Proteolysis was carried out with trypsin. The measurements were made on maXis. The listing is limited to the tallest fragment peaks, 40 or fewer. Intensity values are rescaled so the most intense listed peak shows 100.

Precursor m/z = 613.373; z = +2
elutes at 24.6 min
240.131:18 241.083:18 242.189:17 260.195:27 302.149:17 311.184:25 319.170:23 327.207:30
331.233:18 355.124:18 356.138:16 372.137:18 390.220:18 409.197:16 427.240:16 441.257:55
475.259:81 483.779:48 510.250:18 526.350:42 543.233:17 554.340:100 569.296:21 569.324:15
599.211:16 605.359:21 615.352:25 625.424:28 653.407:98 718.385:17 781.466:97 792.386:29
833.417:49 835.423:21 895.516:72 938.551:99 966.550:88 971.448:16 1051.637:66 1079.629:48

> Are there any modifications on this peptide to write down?
Modifications to report: none.

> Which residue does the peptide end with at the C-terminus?
The residue is lysine (K).

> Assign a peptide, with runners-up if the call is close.
1) RGVQIVQNALK, 99%

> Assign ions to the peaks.
* 554.340 = b5+
* 938.551 = a9+
* 653.407 = b6+
* 781.466 = b7+
* 966.550 = b9+
* 475.259 = b9-NH3++
* 895.516 = b8+
* 1051.637 = a10+
* 441.257 = b4+
* 483.779 = b9++
* 1079.629 = b10+
* 327.207 = b6++
* 260.195 = y2+
* 331.233 = y3+

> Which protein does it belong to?
Chaperonin CPN60-like 2, mitochondrial (At3g13860, Q93ZM7), residues 468 to 478; it is shared, with other genes numbering 3.

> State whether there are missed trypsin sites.
1 found, after R1.